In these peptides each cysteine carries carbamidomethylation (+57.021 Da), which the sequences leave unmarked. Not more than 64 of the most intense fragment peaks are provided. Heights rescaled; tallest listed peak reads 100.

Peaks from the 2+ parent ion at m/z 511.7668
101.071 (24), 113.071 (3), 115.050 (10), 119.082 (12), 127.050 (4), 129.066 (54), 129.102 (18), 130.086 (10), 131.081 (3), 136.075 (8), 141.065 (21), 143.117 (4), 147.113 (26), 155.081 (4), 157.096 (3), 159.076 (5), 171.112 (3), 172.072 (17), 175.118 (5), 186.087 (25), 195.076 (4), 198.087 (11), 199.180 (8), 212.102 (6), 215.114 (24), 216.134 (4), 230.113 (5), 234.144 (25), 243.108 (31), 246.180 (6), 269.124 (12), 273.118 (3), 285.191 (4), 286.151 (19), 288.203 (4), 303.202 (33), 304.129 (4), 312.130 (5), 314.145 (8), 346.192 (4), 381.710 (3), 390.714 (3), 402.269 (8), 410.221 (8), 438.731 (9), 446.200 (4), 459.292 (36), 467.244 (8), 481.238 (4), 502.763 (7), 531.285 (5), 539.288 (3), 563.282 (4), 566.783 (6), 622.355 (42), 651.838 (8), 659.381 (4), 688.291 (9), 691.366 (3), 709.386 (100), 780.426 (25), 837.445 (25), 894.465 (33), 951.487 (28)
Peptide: AGGGASYGVGVK
Conf.: secure, 99%
Mods: none; Formula: C44H71N13O15; Calculated mass: 1021.5193 Da; Bonds covered: 11 of 11; Protein match: Uncharacterized protein (AXG93_673s1050, A0A176WI98); Position in protein: 775-786; Species: Marchantia polymorpha; Measured neutral mass: 1021.519 Da; Order not shown by the fragments: none
What each peak is:
m/z 101.07: a2
m/z 115.05: internal GG
m/z 129.07: b2
m/z 129.10: y1-H2O
m/z 130.09: y1-NH3
m/z 131.08: internal AS-CO
m/z 136.08: immonium Y
m/z 141.07: internal AS-H2O
m/z 147.11: y1
m/z 157.10: internal GV
m/z 159.08: internal AS
m/z 172.07: internal GGG
m/z 186.09: b3
m/z 215.11: a4
m/z 243.11: b4
m/z 246.18: y2
m/z 273.12: internal GGAS
m/z 285.19: y3-H2O
m/z 286.15: a5
m/z 303.20: y3
m/z 314.15: b5
m/z 346.19: y7-H2O^2
m/z 381.71: y8-H2O^2
m/z 390.71: y8^2
m/z 402.27: y4
m/z 410.22: y9-H2O^2
m/z 438.73: y10-H2O^2
m/z 459.29: y5
m/z 467.24: y11-H2O^2
m/z 502.76: precursor-H2O^2
m/z 622.36: y6
m/z 709.39: y7
m/z 780.43: y8
m/z 837.45: y9
m/z 894.47: y10
m/z 951.49: y11

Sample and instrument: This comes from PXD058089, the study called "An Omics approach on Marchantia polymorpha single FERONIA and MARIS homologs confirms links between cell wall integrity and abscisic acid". organism=Marchantia polymorpha. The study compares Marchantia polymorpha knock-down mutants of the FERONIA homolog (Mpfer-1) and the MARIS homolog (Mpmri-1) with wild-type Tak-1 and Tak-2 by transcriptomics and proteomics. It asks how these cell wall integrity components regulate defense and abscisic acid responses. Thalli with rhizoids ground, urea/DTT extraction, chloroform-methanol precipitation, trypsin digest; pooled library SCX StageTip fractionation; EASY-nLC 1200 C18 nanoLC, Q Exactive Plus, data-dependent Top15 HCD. Conditions of this sample: run type: fraction series; material: thallus with rhizoids; pooled conditions: Tak-1, Tak-2, Mpfer-1, Mpmri-1; extract: strong cation exchange fractionation; fraction: SCX fraction 5. The digest was prepared with trypsin. The instrument was Q Exactive Plus, and the fragmentation method was HCD.